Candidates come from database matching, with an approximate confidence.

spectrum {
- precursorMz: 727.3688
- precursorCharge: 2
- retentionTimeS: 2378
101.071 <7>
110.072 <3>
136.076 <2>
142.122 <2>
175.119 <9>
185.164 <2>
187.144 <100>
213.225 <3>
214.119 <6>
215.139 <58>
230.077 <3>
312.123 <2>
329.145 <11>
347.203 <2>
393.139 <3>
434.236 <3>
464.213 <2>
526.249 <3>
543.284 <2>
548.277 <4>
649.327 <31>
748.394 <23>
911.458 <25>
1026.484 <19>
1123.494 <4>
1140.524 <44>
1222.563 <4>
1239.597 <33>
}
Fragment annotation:
175.119	y1
347.203	y3
434.236	y4
548.277	y5
649.327	y6
748.394	y7
911.458	y8
1026.484	y9
1140.524	y10
1239.597	y11
215.139	b2
1123.494	y10-NH3
1222.563	y11-NH3
526.249	b5-NH3
187.144	a2
214.119	internal VN
230.077	internal ND
329.145	internal VND
393.139	internal NDY
136.076	imm. Y
Putative IDs:
1. TIVNDYVTNSTAR [99%]
Mods: none | Cleavages seen: 10 of 12 | Measured neutral mass: 1452.723 Da | Residues the ladder does not order: T1-I2, T11-A12

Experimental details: Sample origin: Microbacterium sp. The sample: strain: HG3. Proteins were digested with trypsin. MS used: Q Exactive HF.